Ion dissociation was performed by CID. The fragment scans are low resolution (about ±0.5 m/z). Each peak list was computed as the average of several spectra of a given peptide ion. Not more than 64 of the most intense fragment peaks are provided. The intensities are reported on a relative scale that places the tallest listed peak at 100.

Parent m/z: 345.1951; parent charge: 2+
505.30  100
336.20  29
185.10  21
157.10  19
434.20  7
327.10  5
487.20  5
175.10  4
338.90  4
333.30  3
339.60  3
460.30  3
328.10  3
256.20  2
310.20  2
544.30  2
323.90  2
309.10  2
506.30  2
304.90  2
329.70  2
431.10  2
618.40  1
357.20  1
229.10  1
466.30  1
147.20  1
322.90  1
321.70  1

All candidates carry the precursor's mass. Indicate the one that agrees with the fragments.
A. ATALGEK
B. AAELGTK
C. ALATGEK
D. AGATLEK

Pick C, ALATGEK.

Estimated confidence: firm
Fragment matches: a2 = 157.10, b2 = 185.10, b3 = 256.20, y3 = 333.30, prec-H2O 2+ = 336.20, b4 = 357.20, y4 = 434.20, y5-H2O = 487.20, y5 = 505.30, y5 isotope = 506.30